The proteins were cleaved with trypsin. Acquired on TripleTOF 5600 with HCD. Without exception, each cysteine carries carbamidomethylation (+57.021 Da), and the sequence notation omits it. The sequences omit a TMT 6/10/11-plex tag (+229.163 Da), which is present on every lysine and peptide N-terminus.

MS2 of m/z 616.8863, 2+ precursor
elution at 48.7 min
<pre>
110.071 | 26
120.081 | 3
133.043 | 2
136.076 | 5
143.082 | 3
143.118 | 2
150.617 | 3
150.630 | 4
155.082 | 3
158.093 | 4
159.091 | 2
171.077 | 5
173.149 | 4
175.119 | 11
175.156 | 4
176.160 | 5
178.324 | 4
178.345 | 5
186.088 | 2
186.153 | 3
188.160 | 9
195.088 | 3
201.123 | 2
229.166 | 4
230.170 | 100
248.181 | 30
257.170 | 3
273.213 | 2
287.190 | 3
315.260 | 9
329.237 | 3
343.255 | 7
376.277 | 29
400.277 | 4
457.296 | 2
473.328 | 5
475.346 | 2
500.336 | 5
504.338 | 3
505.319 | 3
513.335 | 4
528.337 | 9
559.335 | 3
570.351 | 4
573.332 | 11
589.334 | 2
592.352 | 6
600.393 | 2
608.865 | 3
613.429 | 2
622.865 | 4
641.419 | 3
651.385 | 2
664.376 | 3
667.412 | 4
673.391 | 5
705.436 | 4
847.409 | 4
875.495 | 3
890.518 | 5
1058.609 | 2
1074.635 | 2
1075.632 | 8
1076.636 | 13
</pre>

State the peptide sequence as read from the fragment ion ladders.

The 2+ precursor at m/z 616.8863 corresponds to a neutral mass of 1231.758 Da.

y ladder, read from the C-terminal end, beginning with water plus a proton (19.018):
y1 376.277: +357.259 = K(+229.16)
y2 505.319: +129.042 = E
y3 592.352: +87.033 = S
y4 705.436: +113.084 = L/I
y6 890.518: +185.082 = tentatively A + N, or G + Q, order unknown
End of the y ladder to MH+: 342.25 = L/I with the terminal +229.16

b ions: N-terminus first, starting mass one proton (1.007):
b1 343.255: +342.248 = L/I with the terminal +229.16
b2 400.277: +57.022 = G
b3 528.337: +128.060 = Q
b4 641.419: +113.082 = L/I
From the last b ion up to MH+ less water: 573.34 = an unassigned stretch

The sequence assigned to this spectrum is IGQLSEK, and its computed mass is 1231.754 Da. Note that the steps do not separate L from I.

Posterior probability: 98%
Annotated peaks: 376.28 (y1 +K) | 505.32 (y2 +E) | 592.35 (y3 +S) | 705.44 (y4 +L) | 890.52 (y6 +GQ) | 343.26 (b1 +I) | 400.28 (b2 +G) | 528.34 (b3 +Q) | 641.42 (b4 +L) | 315.26 (a1) | 500.34 (a3) | 613.43 (a4) | 230.17 (intact tag)